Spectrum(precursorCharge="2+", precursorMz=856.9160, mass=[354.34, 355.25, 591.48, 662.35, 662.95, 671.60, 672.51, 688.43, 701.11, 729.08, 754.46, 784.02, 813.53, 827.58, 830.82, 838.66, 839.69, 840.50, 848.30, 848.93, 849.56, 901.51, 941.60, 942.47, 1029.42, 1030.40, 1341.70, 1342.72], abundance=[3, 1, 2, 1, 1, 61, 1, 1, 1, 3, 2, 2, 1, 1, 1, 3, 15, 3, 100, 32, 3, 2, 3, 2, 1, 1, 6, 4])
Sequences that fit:
1. QQDPSQQFYSTQKK	0.99
Mods: none
Calculated mass: 1711.8166 Da
Error: +0.5 ppm
Explained intensity: 70%
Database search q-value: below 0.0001
Observed mass: 1711.817 Da
Peak assignments:
mz,ion
848.30,precursor-H2O++
671.60,y11++
1341.70,y11
1342.72,y11 13C
729.08,y12++
941.60,b8-H2O
354.34,b3-H2O
754.46,y6

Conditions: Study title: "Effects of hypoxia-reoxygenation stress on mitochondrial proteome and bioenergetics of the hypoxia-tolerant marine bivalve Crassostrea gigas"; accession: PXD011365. This sample is of Magallana gigas origin. The sample: material: gill mitochondria; extract: phosphoprotein-enriched mitochondrial proteins. Proteolysis: trypsin. Fragment masses are of low resolution, good to about 0.5 m/z.